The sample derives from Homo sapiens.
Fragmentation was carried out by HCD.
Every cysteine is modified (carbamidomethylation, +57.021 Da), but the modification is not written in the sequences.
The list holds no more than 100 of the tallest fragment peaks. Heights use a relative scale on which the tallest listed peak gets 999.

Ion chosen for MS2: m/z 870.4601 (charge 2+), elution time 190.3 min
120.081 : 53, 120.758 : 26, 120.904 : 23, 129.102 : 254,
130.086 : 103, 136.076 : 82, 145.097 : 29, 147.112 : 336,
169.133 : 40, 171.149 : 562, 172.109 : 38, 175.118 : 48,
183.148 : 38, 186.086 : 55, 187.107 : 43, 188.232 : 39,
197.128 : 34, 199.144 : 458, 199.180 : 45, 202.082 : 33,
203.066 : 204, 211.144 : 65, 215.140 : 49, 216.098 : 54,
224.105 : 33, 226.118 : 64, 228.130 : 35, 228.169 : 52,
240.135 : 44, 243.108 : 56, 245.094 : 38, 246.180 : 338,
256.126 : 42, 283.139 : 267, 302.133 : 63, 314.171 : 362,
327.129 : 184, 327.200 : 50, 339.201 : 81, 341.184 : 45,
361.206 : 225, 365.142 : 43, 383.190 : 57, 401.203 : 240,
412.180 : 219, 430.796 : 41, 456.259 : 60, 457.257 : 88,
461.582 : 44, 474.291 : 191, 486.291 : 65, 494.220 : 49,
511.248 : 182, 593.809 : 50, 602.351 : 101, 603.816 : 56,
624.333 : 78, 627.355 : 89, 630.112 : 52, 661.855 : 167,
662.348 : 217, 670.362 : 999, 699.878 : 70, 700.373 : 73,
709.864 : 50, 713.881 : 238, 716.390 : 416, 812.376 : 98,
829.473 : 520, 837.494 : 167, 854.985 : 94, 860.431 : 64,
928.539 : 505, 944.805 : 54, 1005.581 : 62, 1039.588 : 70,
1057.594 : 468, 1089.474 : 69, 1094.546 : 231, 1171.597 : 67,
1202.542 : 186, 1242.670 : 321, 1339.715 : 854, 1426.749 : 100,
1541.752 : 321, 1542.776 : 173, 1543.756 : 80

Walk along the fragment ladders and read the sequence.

Precursor m/z 870.4601, charge 2+, neutral mass 1738.906 Da.

From a start of water plus a proton (19.018), the y ions read from the C-terminal end:
y1 147.112: +128.094 = K
y2 246.180: +99.068 = V
y3 361.206: +115.026 = D
y4 474.291: +113.085 = L/I
y5 602.351: +128.060 = Q
y6 716.390: +114.039 = N
y7 829.473: +113.083 = L/I
y8 928.539: +99.066 = V
y9 1057.594: +129.055 = E
y11 1242.670: +185.076 = a gap, perhaps A + N, or G + Q
y12 1339.715: +97.045 = P
y13 1426.749: +87.034 = S
Remaining mass between the last y ion and MH+: 313.16 = an unread stretch

b series, N-terminal residue first, counted from a proton (1.007):
b2 199.144: +198.137 = a gap consistent with V + V
b3 314.171: +115.027 = D
b4 401.203: +87.032 = S
b(n) 812.376: +411.173 = an unread stretch

Putting the steps together: <gap 198.137>DSP<gap 185.076>EVLNQLDVK. This is not a full sequence. L stands for leucine or isoleucine, which have the same mass.

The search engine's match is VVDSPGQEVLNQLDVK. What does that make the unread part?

198.137 Da is VV, whose residues add up to 198.137.
185.076 Da is GQ, whose residues add up to 185.080.
The whole peptide comes to 1738.910 Da, against 1738.906 measured.

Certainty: firm, 99%
Peak identities:
  147.112 y1
  246.180 y2
  361.206 y3
  474.291 y4
  602.351 y5
  716.390 y6
  829.473 y7
  928.539 y8
  1057.594 y9
  1242.670 y11
  1339.715 y12
  670.362 y12++
  1426.749 y13
  713.881 y13++
  1541.752 y14
  199.144 b2
  314.171 b3
  401.203 b4
  812.376 b8
  129.102 y1-H2O
  130.086 y1-NH3
  228.169 y2-H2O
  457.257 y4-NH3
  456.259 y8-NH3++
  1039.588 y9-H2O
  661.855 y12-NH3++
  383.190 b4-H2O
  171.149 a2
  186.086 internal-GQ
  203.066 internal-DS
  243.108 internal-NQ
  283.139 internal-PGQ
  302.133 internal-VDS
  327.200 internal-VLN
  412.180 internal-PGQE
  511.248 internal-PGQEV
  624.333 internal-PGQEVL